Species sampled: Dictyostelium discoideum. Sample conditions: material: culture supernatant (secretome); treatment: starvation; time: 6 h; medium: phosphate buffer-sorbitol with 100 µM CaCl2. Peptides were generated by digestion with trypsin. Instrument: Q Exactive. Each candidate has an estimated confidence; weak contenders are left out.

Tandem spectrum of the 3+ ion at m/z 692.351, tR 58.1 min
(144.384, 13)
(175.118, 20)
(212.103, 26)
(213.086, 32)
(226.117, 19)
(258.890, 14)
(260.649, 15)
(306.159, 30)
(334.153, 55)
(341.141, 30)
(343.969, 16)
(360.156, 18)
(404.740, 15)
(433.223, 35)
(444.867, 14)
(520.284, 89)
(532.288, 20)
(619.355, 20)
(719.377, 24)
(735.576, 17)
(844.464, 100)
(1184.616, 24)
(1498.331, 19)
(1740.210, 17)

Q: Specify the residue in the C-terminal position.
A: Arginine, symbol R.

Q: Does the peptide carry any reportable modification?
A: No.

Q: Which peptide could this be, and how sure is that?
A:
  WFVVPDFPNEPQVPFTR (prob. 99%)

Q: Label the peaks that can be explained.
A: y1 = 175.118 | y4 = 520.284 | y4++ = 260.649 | y5 = 619.355 | y7 = 844.464 | y10 = 1184.616 | b2 = 334.153 | b3 = 433.223 | b4 = 532.288 | a2 = 306.159 | internal PN = 212.103 | internal PD = 213.086 | internal PQ = 226.117 | internal PDF = 360.156

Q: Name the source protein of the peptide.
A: Phospholipase D Z (pldZ, Q54SA1), residues 343 to 359.

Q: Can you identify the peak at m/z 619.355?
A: That's y5 at m/z 619.355, in other words the last 5 residues (VPFTR), charge 1+.

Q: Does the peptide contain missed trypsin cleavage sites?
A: Missed sites: 0.

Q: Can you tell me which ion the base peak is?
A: The ion observed at m/z 844.464 is y7. It represents the last 7 residues (PQVPFTR), charge 1+.